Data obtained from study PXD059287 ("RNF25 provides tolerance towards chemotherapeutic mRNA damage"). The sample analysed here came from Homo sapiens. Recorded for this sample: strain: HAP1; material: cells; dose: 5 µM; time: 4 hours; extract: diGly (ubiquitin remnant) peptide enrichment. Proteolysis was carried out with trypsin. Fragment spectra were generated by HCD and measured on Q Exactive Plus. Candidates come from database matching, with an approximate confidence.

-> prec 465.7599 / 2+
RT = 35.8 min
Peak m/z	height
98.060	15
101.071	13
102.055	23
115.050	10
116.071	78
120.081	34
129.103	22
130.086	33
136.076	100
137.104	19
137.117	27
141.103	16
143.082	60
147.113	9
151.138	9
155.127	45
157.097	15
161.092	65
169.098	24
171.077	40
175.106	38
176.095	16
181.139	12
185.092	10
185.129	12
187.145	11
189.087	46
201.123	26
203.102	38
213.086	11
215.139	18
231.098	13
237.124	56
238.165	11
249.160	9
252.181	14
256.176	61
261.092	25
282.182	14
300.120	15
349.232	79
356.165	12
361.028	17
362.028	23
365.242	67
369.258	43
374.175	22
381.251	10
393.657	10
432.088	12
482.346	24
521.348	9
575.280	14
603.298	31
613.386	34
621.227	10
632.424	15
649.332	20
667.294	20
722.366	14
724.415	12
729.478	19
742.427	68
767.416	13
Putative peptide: STEMILTK[Label:13C(6)15N(2)]
Reliability: 99%
Lower-ranked matches: nothing close
Mods: a heavy SILAC label on K8
Formula: C33[13C]6H71N7[15N]2O14S
Calculated monoisotopic mass: 929.4983 Da
Error: +7.4 ppm
Share of listed intensity explained: 32%
Bond coverage: 6 of 7
Source protein: MAX gene-associated protein (MGA, Q8IWI9)
Taxon: Homo sapiens
Annotation: 155.127 = y1 | 256.176 = y2 | 369.258 = y3 | 482.346 = y4 | 613.386 = y5 | 742.427 = y6 | 189.087 = b2 | 137.117 = y1-H2O | 238.165 = y2-H2O | 724.415 = y6-H2O | 171.077 = b2-H2O | 300.120 = b3-H2O | 161.092 = a2 | 356.165 = internal-EMI-H2O | 374.175 = internal-EMI | 102.055 = immonium E